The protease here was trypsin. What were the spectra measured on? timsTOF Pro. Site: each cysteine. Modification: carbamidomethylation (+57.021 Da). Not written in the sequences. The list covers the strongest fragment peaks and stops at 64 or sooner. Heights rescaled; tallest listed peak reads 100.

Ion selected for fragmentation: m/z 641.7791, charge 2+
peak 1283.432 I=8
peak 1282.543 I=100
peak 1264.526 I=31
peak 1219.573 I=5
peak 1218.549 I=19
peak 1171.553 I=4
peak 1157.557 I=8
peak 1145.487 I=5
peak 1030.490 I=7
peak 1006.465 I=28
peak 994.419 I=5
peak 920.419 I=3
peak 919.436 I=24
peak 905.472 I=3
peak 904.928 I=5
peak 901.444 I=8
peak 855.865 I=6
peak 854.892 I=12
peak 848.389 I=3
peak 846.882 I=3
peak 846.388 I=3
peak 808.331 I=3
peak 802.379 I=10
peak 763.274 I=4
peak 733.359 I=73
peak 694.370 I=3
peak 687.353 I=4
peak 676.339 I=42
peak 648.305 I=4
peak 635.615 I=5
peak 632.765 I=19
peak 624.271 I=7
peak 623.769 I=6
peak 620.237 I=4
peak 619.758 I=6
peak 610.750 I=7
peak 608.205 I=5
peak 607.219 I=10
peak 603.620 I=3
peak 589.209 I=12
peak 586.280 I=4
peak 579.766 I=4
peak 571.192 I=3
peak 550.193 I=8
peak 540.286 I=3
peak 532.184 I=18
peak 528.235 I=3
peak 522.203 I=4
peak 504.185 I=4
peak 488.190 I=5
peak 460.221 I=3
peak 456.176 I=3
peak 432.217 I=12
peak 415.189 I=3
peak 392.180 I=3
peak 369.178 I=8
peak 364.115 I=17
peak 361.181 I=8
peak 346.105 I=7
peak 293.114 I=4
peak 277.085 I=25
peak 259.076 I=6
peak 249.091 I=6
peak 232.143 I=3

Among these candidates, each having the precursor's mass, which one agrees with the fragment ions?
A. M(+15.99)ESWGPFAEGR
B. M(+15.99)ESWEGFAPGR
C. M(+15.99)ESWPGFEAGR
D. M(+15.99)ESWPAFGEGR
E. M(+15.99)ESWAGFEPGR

Choice A, M(+15.99)ESWGPFAEGR. Tally of matched b and y ions: 11 for A, 8 for B, 9 for C, 9 for D and 8 for E.

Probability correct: 99%
Fragment annotation: 1282.54 -> parent; 733.36 -> y7; 676.34 -> y6; 1006.47 -> y9; 277.09 -> b2; 919.44 -> y8; 632.77 -> parent-H2O(2+); 532.18 -> b4-H2O; 364.12 -> b3; 432.22 -> y4; 589.21 -> b5-H2O; 607.22 -> b5; 361.18 -> y3; 550.19 -> b4; 346.11 -> b3-H2O; 249.09 -> a2; 259.08 -> b2-H2O; 415.19 -> y4-NH3; 460.22 -> y8(2+)
Probably mixed in: IVENGITYEVDFAQGHK/3 at m/z 640.65, with 540.29 -> y5; 687.35 -> y6; 802.38 -> y7; 901.44 -> y8; 1030.49 -> y9